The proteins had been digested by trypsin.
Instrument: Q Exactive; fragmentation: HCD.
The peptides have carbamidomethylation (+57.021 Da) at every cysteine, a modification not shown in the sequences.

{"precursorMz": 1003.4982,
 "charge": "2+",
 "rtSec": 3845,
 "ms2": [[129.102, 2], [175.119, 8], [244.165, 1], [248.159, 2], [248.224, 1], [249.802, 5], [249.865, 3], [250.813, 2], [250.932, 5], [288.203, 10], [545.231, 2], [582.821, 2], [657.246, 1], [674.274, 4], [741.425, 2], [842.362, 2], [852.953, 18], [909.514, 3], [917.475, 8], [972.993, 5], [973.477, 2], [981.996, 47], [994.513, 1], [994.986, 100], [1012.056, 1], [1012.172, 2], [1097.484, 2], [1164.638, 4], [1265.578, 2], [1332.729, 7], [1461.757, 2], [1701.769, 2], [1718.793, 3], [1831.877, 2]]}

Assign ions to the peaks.
175.12 -> y(1) | 288.20 -> y(2) | 741.43 -> y(7) | 909.51 -> y(9) | 1164.64 -> y(12) | 582.82 -> y(12)++ | 1332.73 -> y(14) | 1461.76 -> y(15) | 852.95 -> y(17)++ | 917.48 -> y(18)++ | 545.23 -> b(4) | 674.27 -> b(5) | 842.36 -> b(7) | 1097.48 -> b(10) | 1265.58 -> b(12) | 1718.79 -> b(17) | 1831.88 -> b(18) | 657.25 -> b(5)-NH3 | 1701.77 -> b(17)-NH3 | 994.99 -> precursor-NH3++

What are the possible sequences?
{"[Carbamyl]-EESREPAPASPAPAGVEIR": "85%", "something unlisted": "15%"}

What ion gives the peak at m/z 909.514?
The ion y(9) gives the peak at m/z 909.514; it corresponds to the last 9 residues (PAPAGVEIR), charge 1+.

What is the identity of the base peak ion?
m/z: 994.986 | Ion: precursor-NH3++ | Description: the whole peptide after loss of ammonia

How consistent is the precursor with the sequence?
The error is -2.3 ppm, given a calculated m/z of 1003.5005.

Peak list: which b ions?
b4, b5, b7, b10, b12, b17 and b18.